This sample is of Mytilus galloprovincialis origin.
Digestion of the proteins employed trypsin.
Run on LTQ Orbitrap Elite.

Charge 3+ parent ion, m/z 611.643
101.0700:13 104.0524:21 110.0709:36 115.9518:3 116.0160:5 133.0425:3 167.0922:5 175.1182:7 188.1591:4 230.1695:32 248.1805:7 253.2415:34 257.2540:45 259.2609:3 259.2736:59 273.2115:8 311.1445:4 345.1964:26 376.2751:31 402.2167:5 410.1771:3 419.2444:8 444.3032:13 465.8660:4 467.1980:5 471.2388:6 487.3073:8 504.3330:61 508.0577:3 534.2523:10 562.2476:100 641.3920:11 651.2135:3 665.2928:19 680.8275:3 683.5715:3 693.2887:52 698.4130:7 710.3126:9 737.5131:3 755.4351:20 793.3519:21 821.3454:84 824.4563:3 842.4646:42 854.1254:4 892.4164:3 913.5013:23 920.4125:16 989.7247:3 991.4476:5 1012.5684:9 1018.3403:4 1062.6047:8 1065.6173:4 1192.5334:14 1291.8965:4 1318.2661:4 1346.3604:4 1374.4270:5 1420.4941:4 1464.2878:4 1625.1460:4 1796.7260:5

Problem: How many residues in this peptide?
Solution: Peptide length = 13 residues.

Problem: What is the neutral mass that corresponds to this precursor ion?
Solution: Take the m/z, subtract 1.00728, multiply what remains by 3, and you get 1831.907 Da.

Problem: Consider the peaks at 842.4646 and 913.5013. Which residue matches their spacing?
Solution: Taking the difference yields 71.0367, in agreement with alanine (A), residue mass 71.0371.

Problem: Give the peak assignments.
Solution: 101.0700 imm(Q), 104.0524 imm(M), 110.0709 imm(H), 133.0425 imm(C(cam)), 230.1695 whole tag, 345.1964 b1, 376.2751 y1, 402.2167 b2, 487.3073 y2-NH3, 504.3330 y2, 534.2523 a3, 562.2476 b3, 641.3920 y3, 665.2928 b11^2+, 693.2887 b4, 698.4130 y4, 755.4351 y5, 793.3519 a5, 821.3454 b5, 824.4563 y6-H2O, 842.4646 y6, 892.4164 a6, 913.5013 y7, 920.4125 b6, 991.4476 b7, 1012.5684 y8, 1192.5334 b10

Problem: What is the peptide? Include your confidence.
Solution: (+229.16)-N(+0.98)GC(+57.02)MQVASGGHQK(+229.16) (prob. 99%)